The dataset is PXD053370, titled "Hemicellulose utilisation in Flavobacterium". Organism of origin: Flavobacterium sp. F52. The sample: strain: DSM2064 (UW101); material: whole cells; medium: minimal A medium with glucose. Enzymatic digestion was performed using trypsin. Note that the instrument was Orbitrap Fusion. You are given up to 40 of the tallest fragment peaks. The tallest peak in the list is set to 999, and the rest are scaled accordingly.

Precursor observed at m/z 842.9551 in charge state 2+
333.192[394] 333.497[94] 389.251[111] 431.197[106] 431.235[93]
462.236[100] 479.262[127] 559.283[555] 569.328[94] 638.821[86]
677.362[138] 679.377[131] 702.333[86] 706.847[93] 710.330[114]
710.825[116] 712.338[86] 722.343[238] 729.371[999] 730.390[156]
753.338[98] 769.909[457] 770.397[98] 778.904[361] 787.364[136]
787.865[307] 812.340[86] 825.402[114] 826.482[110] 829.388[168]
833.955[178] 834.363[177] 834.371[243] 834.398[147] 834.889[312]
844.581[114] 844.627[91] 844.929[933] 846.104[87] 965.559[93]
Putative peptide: KVHDLLEKYPEWK 99%
Modifications: none
Chemical formula: C80H121N19O21
Calculated mass: 1683.8984 Da
Precursor mass error: -1.7 ppm
Matched intensity: 43%
Bonds covered: 7 of 12
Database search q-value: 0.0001
Residues the ladder does not order: H3-K8
Explained peaks:
333.192[394](y2) 333.497[94](?) 389.251[111](?) 431.197[106](?) 431.235[93](?)
462.236[100](y3) 479.262[127](int HDLL) 559.283[555](y4) 569.328[94](?) 638.821[86](?)
677.362[138](?) 679.377[131](?) 702.333[86](?) 706.847[93](?) 710.330[114](?)
710.825[116](?) 712.338[86](?) 722.343[238](y5) 729.371[999](y11 2+) 730.390[156](?)
753.338[98](?) 769.909[457](b12 2+) 770.397[98](y12-NH3 2+) 778.904[361](y12 2+) 787.364[136](?)
787.865[307](?) 812.340[86](?) 825.402[114](?) 826.482[110](?) 829.388[168](?)
833.955[178](parent-H2O 2+) 834.363[177](?) 834.371[243](?) 834.398[147](?) 834.889[312](?)
844.581[114](?) 844.627[91](?) 844.929[933](?) 846.104[87](?) 965.559[93](?)